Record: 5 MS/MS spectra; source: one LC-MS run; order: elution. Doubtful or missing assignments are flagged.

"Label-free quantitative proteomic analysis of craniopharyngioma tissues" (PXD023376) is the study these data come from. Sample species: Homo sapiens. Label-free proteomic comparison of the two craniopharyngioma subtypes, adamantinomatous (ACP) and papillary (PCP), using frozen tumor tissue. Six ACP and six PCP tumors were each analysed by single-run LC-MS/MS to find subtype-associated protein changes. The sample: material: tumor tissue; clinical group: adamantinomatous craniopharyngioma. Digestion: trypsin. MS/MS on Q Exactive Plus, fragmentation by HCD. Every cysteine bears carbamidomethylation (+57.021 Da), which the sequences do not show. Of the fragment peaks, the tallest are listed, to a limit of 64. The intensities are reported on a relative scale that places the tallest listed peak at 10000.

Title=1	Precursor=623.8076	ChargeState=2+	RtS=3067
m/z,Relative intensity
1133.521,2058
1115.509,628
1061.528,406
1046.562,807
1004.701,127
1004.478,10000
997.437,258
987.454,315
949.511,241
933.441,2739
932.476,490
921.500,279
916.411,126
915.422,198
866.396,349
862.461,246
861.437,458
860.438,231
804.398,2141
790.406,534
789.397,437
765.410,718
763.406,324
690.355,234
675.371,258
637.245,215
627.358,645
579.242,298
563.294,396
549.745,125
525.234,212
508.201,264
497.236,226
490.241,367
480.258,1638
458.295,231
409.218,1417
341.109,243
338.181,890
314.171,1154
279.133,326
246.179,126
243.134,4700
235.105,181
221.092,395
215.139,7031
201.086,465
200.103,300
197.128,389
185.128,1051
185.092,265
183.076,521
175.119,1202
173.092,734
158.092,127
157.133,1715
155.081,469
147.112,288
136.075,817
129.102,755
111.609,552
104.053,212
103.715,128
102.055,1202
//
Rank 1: LEAENN[Ammonia-loss]LAAYR (confidence 0.50); alternatively LEAEN[Ammonia-loss]NLAAYR (confidence 0.25); alternatively something unlisted (confidence 0.25)
Positional isomers that this scan does not fully resolve.
Fragment assignments for the leading candidate: 175.119 (y1+) | 338.181 (y2+) | 409.218 (y3+) | 480.258 (y4+) | 690.355 (y6+) | 804.398 (y7+) | 933.441 (y8+) | 1004.478 (y9+) | 1133.521 (y10+) | 243.134 (b2+) | 314.171 (b3+) | 158.092 (y1-NH3+) | 915.422 (y8-H2O+) | 916.411 (y8-NH3+) | 987.454 (y9-NH3+) | 1115.509 (y10-H2O+) | 637.245 (b6-NH3+) | 215.139 (a2+) | 157.133 (int LA-CO) | 173.092 (int EA-CO) | 183.076 (int EA-H2O) | 185.128 (int LA) | 201.086 (int EA) | 341.109 (int ENN[Ammonia-loss]) | 102.055 (imm. E) | 136.075 (imm. Y)

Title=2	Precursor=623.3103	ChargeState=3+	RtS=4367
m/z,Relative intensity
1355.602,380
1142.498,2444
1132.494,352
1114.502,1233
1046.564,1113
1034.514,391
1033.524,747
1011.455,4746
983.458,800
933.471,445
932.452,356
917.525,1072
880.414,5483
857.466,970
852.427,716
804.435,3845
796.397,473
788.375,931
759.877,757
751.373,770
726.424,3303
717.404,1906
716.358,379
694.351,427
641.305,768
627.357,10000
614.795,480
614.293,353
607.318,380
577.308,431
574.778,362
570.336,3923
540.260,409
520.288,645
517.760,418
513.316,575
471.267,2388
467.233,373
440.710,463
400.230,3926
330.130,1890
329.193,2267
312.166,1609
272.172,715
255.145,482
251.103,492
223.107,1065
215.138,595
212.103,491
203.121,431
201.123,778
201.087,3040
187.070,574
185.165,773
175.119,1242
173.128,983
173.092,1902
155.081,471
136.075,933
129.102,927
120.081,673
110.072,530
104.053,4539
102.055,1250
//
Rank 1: R[Methyl]SYVSSGEMMVGGLAPGR (confidence 0.85); alternatively something unlisted (confidence 0.15)
Calculated mass: 1866.9080 Da
Mass error: +0.6 ppm
Residues whose order the peaks leave open: R1-V4, P16-G17
Fragment assignments: 175.119 (y1+) | 329.193 (y3+) | 400.230 (y4+) | 513.316 (y5+) | 570.336 (y6+) | 627.357 (y7+) | 726.424 (y8+) | 857.466 (y9+) | 520.288 (b4+) | 607.318 (b5+) | 694.351 (b6+) | 751.373 (b7+) | 880.414 (b8+) | 440.710 (b8++) | 1011.455 (b9+) | 1142.498 (b10+) | 1355.602 (b13+) | 312.166 (y3-NH3+) | 983.458 (a9+) | 1114.502 (a10+) | 155.081 (int PG) | 187.070 (int GE) | 223.107 (int SY-CO) | 251.103 (int SY) | 102.055 (imm. E) | 104.053 (imm. M) | 136.075 (imm. Y)

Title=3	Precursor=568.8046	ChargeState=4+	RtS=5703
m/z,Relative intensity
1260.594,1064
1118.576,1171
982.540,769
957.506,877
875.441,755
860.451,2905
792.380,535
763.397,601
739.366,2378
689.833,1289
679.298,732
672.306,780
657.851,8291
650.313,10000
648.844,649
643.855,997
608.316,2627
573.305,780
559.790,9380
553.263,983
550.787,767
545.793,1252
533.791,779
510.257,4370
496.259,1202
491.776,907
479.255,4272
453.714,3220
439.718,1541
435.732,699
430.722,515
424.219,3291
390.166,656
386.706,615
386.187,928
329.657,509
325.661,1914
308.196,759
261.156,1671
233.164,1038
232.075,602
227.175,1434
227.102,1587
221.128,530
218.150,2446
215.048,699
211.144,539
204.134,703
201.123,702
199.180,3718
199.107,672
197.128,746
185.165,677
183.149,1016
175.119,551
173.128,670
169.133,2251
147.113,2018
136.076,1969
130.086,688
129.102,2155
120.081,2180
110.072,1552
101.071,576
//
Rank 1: TFHTGQPHLVPVPPLPEYGGK via the M+1 peak (confidence 0.99)
Calculated mass: 2270.1848 Da
Residues whose order the peaks leave open: T1-Q6, P7-H8
Fragment assignments: 147.113 (y1+) | 204.134 (y2+) | 261.156 (y3+) | 424.219 (y4+) | 553.263 (y5+) | 650.313 (y6+) | 325.661 (y6++) | 763.397 (y7+) | 860.451 (y8+) | 957.506 (y9+) | 479.255 (y9++) | 672.306 (b6+) | 453.714 (b8++) | 510.257 (b9++) | 1118.576 (b10+) | 559.790 (b10++) | 608.316 (b11++) | 657.851 (b12++) | 129.102 (y1-H2O+) | 130.086 (y1-NH3+) | 550.787 (b10-H2O++) | 648.844 (b12-H2O++) | 221.128 (a2+) | 169.133 (int VP-CO) | 183.149 (int PL-CO) | 197.128 (int VP) | 199.107 (int PE-CO) | 211.144 (int PL) | 227.102 (int PE) | 308.196 (int PPL) | 390.166 (int PEY) | 101.071 (imm. Q) | 110.072 (imm. H) | 120.081 (imm. F) | 136.076 (imm. Y)

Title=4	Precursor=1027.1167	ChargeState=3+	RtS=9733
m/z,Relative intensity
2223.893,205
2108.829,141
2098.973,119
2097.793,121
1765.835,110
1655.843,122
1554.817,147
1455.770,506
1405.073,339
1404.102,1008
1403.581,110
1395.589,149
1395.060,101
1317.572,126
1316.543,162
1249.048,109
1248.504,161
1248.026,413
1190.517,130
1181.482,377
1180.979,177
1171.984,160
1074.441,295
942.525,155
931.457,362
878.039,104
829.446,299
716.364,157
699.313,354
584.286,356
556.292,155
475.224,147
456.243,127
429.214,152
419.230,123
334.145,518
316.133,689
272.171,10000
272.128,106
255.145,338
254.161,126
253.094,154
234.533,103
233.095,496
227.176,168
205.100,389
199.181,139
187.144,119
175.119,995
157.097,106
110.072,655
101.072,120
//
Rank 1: DRNGHEYYGDYYQRHYDEDSAIGPR via the M+3 peak (confidence 0.60); alternatively something unlisted (confidence 0.40)
Fragment assignments: 175.119 (y1+) | 272.171 (y2+) | 1249.048 (y20++) | 1317.572 (y21++) | 1181.482 (b18++) | 254.161 (y2-H2O+) | 255.145 (y2-NH3+) | 1074.441 (b9-H2O+) | 101.072 (imm. Q) | 110.072 (imm. H)

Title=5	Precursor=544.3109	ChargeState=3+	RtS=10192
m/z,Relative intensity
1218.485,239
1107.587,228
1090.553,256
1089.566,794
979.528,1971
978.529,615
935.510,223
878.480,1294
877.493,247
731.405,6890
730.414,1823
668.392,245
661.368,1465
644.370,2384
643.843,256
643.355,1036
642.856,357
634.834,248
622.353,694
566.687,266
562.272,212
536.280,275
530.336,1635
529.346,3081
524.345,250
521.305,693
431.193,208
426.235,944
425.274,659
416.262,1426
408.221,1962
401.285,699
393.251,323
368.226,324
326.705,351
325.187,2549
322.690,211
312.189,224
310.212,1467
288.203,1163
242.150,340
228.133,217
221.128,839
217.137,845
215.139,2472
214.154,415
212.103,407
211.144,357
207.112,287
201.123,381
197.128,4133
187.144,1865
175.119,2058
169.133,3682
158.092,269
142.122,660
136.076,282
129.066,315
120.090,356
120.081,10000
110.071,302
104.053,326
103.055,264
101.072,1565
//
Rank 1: ITIPVQTFSN[Deamidated]LQIR (confidence 0.99)
Calculated mass: 1629.9090 Da
Mass error: +1.1 ppm
Residues whose order the peaks leave open: I1-T2, I3-P4
Fragment assignments: 175.119 (y1+) | 288.203 (y2+) | 416.262 (y3+) | 529.346 (y4+) | 644.370 (y5+) | 322.690 (y5++) | 731.405 (y6+) | 878.480 (y7+) | 979.528 (y8+) | 1107.587 (y9+) | 215.139 (b2+) | 425.274 (b4+) | 524.345 (b5+) | 158.092 (y1-NH3+) | 1089.566 (y9-H2O+) | 1090.553 (y9-NH3+) | 643.355 (y11-H2O++) | 643.843 (y11-NH3++) | 197.128 (b2-H2O+) | 310.212 (b3-H2O+) | 187.144 (a2+) | 211.144 (int IP) | 214.154 (int LQ-CO) | 228.133 (int VQ) | 242.150 (int LQ) | 312.189 (int TIP) | 325.187 (int PVQ) | 426.235 (int PVQT) | 101.072 (imm. Q) | 120.081 (imm. F)